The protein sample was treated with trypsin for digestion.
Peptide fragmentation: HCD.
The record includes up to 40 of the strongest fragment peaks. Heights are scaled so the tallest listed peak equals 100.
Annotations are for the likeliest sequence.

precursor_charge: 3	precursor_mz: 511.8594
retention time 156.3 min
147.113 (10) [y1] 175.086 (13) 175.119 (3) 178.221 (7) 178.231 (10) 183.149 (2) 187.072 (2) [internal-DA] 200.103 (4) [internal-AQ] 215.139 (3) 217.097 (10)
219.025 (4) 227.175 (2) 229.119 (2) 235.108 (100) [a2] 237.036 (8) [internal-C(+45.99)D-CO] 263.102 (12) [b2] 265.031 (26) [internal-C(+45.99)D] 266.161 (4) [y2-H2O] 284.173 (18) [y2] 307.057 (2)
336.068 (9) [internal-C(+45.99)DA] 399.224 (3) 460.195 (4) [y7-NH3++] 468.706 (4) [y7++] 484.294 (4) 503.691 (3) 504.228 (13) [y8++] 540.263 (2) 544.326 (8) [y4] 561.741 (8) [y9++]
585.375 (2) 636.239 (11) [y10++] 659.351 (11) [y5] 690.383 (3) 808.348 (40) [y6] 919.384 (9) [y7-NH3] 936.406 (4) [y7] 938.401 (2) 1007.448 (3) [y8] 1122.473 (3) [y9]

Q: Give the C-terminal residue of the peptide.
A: Lysine, i.e. K.

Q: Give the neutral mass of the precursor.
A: Computed: 1532.556 Da. Method: (m/z − 1.00728) × 3.

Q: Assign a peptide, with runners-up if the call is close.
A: DFC(+45.99)DAQC(+45.99)DFLHK, firm, 99%